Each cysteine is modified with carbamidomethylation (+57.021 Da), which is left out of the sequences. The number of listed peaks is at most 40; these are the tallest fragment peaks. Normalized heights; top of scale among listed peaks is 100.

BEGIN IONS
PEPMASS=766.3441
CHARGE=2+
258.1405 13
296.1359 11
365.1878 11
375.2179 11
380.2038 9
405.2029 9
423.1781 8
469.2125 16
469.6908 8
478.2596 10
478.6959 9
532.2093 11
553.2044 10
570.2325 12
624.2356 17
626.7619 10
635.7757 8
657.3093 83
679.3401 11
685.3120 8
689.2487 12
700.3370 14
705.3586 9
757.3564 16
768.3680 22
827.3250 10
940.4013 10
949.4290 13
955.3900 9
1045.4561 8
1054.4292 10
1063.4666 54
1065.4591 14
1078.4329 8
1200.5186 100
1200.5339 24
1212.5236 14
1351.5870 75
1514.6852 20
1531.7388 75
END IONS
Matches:
#1 W[Dioxidation]LHNEDQMAVEK: strong, 90%
Modifications: dioxidation on W1; Mass error: -2.4 ppm; Source protein: Transaldolase (Taldo1, Q93092); Order taken from the database: E5-D6, M8-A9, V10-K12
Assignments: 375.2179 [y_3], 705.3586 [y_6], 949.4290 [y_8], 1063.4666 [y_9], 1200.5339 [y_10], 657.3093 [y_11(2+)], 469.2125 [b_3], 827.3250 [b_6], 955.3900 [b_7], 258.1405 [y_2-H2O], 1045.4561 [y_9-H2O], 469.6908 [b_7-NH3(2+)], 570.2325 [b_9-H2O(2+)]

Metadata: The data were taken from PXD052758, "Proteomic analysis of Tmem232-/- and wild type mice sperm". Material from Mus musculus was analysed. The sample: material: sperm from caudal epididymis; time: 8 weeks old; multiplexed genotypes: Tmem232 knockout and wild type. Peptides were generated by digestion with trypsin. The data come from timsTOF Pro. Charge deconvolution was applied to those fragments whose charge was readable.